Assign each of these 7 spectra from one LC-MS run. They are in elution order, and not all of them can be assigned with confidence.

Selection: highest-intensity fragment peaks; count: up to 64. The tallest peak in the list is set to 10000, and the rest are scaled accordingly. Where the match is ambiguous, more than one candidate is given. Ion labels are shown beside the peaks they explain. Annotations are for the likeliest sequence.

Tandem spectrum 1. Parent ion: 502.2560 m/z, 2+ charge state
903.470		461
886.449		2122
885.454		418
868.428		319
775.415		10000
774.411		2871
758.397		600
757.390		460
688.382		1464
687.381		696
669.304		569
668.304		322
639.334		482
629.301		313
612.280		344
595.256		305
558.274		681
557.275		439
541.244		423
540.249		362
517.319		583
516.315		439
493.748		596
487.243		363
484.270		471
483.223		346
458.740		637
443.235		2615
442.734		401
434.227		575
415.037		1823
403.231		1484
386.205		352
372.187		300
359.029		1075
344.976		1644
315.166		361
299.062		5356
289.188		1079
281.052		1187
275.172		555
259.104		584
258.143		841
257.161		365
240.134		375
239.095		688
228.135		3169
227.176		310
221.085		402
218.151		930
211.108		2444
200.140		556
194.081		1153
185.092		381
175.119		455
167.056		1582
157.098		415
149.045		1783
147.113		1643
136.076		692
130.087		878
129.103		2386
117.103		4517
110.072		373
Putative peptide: no reliable match
Some peaks fit a peptide that may have been co-isolated: VQSGNINAAK [z=2] - 147.113 -> y1 | 218.151 -> y2 | 228.135 -> b2 | 289.188 -> y3 | 315.166 -> b3 | 372.187 -> b4 | 403.231 -> y4 | 516.315 -> y5 | 687.381 -> y7 | 774.411 -> y8

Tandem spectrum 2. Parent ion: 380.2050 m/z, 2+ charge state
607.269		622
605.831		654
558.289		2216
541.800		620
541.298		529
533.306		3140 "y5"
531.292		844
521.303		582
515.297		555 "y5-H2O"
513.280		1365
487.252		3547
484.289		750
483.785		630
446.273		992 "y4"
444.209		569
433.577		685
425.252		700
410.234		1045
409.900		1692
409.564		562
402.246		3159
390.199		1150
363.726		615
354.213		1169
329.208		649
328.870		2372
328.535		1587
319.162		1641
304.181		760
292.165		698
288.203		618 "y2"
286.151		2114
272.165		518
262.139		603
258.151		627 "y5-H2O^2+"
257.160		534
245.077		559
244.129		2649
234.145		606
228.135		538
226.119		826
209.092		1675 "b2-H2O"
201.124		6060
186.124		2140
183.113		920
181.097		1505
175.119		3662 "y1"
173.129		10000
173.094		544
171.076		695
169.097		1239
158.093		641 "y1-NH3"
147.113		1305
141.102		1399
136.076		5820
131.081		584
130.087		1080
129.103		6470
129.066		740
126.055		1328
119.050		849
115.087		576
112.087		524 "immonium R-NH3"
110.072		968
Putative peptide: EPSGTLR
Probability correct: 85%
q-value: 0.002 | Source protein: Small ribosomal subunit protein mS22 (MRPS22, P82650) | Protein's organism: Homo sapiens

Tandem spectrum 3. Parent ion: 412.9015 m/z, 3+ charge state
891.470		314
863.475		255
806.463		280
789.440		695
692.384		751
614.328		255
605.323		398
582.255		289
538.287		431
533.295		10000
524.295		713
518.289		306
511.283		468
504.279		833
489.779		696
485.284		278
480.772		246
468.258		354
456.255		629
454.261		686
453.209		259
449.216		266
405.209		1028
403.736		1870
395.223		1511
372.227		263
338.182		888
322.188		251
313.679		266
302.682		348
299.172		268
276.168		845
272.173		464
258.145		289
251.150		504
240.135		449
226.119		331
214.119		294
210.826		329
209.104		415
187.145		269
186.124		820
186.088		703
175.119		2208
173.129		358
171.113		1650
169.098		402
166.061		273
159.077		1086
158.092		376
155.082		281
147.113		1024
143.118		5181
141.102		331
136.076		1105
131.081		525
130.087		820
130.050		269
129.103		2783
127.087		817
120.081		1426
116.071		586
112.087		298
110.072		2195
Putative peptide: unknown

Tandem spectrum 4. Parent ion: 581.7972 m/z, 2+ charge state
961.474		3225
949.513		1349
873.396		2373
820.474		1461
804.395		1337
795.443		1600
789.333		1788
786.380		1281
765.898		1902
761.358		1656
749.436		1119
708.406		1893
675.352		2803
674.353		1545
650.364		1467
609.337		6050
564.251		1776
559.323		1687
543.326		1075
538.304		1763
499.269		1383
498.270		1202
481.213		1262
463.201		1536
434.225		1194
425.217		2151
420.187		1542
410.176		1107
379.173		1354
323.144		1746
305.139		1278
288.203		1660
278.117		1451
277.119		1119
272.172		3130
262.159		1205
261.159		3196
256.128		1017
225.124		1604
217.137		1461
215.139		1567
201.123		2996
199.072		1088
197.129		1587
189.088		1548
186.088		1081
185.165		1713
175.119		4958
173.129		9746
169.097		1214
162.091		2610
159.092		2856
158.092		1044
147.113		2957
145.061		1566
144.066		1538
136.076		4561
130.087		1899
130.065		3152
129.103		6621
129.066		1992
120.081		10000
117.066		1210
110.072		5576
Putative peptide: no reliable match

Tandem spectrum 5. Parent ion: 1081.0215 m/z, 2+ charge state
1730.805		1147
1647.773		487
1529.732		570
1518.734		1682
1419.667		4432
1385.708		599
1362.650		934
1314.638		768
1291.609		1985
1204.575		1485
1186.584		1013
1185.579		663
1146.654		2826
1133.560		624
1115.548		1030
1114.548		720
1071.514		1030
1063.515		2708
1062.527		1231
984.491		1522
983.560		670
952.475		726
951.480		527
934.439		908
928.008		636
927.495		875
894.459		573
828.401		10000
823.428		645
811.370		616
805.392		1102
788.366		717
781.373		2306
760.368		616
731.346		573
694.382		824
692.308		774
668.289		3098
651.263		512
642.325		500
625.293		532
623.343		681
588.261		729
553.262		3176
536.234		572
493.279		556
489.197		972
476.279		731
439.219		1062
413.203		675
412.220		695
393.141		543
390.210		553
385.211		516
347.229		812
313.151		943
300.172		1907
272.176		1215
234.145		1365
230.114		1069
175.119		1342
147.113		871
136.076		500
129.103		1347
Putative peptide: no peptide assigned
Some peaks fit a peptide that may have been co-isolated: AENNSEVGASGYGVPGPTWDR [z=2] - 175.119 -> y1 | 731.346 -> y6 | 828.401 -> y7 | 984.491 -> y9 | 1204.575 -> y11 | 1291.609 -> y12 | 1362.650 -> y13 | 1419.667 -> y14 | 1518.734 -> y15 | 1647.773 -> y16

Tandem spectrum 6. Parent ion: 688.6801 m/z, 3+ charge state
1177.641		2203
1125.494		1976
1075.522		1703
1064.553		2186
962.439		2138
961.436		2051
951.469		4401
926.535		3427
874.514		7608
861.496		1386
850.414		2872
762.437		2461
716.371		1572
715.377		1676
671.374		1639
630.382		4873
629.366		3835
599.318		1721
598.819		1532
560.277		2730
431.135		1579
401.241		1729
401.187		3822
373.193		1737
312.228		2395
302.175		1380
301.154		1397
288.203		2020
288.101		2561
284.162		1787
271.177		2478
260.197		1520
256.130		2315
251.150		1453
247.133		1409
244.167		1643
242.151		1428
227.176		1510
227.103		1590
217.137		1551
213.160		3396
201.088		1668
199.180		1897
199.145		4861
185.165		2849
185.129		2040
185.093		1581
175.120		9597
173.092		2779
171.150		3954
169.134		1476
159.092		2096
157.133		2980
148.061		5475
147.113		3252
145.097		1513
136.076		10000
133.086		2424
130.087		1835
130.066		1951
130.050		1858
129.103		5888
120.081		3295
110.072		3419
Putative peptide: unknown

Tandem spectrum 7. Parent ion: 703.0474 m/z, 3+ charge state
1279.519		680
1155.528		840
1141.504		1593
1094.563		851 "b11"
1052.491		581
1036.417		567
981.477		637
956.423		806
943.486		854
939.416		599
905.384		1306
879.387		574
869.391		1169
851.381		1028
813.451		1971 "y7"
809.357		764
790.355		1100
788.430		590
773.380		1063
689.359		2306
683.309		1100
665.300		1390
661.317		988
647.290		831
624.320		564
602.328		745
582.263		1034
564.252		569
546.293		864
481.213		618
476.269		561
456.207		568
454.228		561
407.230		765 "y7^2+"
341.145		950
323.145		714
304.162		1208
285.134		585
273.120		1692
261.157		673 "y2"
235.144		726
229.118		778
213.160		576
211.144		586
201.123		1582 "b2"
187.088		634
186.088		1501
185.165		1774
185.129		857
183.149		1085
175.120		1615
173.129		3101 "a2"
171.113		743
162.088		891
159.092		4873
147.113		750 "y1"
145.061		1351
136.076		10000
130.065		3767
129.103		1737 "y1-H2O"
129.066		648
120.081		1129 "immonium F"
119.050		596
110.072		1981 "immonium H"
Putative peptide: TVPLAGHVGFDSLPDQLVNK
Probability correct: 70%

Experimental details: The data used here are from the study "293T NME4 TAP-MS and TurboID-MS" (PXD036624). Species: Homo sapiens. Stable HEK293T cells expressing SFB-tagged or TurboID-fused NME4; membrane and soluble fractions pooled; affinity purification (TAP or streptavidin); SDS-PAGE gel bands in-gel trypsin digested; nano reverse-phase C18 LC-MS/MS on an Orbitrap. Conditions of this sample: strain: HEK293T; material: cells; treatment: bait: NME4. The peptides result from digestion with trypsin. Fragment spectra were generated by HCD and measured on Q Exactive HF.